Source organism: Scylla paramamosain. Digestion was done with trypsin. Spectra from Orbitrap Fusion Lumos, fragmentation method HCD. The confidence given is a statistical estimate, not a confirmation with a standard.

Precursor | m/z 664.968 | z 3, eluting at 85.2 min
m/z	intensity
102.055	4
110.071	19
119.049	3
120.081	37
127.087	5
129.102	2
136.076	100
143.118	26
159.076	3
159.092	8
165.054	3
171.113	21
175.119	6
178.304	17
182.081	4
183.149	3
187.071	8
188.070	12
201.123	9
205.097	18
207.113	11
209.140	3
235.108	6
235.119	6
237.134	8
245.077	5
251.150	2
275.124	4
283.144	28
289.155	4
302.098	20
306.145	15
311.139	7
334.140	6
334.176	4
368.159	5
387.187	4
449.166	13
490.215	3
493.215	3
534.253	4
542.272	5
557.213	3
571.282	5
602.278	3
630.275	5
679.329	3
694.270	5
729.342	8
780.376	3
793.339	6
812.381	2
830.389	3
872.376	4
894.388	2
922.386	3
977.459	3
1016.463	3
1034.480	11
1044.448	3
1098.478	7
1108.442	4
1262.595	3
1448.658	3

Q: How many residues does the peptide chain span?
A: A total of 17 residues.

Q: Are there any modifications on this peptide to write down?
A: Affirmative: oxidation on M10.

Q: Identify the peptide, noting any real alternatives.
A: {"VAYFGEDIGM[Oxidation]NTHHVTW": 0.99}

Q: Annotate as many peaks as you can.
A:
  136.076 imm. Y
  120.081 imm. F
  283.144 int(YF-CO)
  143.118 a2
  171.113 b2
  302.098 int(GED)
  110.071 imm. H
  205.097 y1
  306.145 y2
  449.166 int(FGED)
  207.113 int(AY-CO)
  1034.480 y9-CH4SO
  201.123 int(VT)
  159.092 imm. W
  187.071 int(GE)
  237.134 int(HV)
  1098.478 y9
  311.139 int(YF)
  334.140 int(FGE)
  235.108 int(AY)
  245.077 int(ED)
  542.272 y4
  368.159 int(YFG)
  102.055 imm. E
  334.176 b3
  275.124 int(HH)
  159.076 int(GE-CO)
  679.329 y5
  209.140 int(HV-CO)
  1262.595 y11-CH4SO
  490.215 int(NTHH)
  780.376 y6
  977.459 y8-CH4SO
  1448.658 y13-CH4SO

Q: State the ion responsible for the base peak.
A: For m/z 136.076, the assignment is imm. Y: the immonium ion of tyrosine.

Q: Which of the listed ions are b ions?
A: b2 and b3.